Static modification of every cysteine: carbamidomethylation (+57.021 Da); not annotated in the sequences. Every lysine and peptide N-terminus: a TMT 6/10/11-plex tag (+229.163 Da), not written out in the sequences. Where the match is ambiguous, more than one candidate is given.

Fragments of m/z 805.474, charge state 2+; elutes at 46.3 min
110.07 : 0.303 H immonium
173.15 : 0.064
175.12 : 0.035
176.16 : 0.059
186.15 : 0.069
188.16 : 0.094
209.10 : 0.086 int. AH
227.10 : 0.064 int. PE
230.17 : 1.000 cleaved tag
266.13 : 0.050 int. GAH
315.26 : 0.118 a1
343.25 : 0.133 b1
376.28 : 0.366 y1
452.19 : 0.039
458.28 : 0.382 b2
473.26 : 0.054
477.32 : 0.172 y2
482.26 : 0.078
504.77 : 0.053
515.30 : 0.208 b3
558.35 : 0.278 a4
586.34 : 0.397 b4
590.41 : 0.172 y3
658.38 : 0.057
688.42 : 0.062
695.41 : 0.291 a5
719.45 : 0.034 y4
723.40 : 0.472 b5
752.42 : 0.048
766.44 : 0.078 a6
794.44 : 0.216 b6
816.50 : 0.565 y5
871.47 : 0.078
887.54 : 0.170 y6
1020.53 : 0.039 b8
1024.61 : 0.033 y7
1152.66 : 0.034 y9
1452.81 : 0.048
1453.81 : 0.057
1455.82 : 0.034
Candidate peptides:
  LDGAHAPELTK [near certain, 99%]
PTMs: only the fixed ones | Molecular formula: C66[13C]8H122N16[15N]2O21 | Theoretical neutral mass: 1608.9241 Da | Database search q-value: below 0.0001 | Protein match: Glutaredoxin-3 (Glrx3, Q9CQM9) | Residues: 102-112 | Species: Mus musculus

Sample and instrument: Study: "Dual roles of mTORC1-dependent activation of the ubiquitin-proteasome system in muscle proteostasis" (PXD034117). Organism(s): Mus musculus. Proteomics of mouse muscle with chronic mTORC1 stimulation through muscle-specific Tsc1 deletion, with or without PKB/Akt stimulation, compared with controls. The study tests how mTORC1 drives ubiquitin-proteasome system stimulation and muscle atrophy. Cleaved with trypsin. The instrument used was Q Exactive HF.